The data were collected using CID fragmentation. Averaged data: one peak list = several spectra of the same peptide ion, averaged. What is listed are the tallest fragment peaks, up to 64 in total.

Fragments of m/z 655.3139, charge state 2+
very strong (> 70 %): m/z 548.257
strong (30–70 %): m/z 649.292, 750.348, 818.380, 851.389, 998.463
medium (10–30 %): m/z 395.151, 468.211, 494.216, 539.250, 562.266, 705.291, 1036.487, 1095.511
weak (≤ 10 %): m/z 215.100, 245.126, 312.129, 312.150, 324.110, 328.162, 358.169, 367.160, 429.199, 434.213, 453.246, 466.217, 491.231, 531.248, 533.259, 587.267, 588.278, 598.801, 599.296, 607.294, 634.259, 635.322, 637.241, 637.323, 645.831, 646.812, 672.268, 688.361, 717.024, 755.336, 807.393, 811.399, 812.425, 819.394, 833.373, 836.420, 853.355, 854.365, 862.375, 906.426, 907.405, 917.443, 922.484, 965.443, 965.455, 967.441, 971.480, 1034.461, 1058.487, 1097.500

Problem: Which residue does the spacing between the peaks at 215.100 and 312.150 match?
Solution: Measured gap 97.050 versus residue mass 97.053: a match to proline (P).

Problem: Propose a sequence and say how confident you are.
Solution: DVPFTTSAGVC[Carbamidomethyl]R [firm]

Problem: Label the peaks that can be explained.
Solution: b2 (215.100), int(PF) (245.126), b3 (312.150), y7-NH3²⁺ (367.160), y3 (434.213), y4 (491.231), y10-H2O²⁺ (539.250), y10²⁺ (548.257), y5 (562.266), y6 (649.292), y7 (750.348), y8-H2O (833.373), y8 (851.389), y9 (998.463), y10 (1095.511)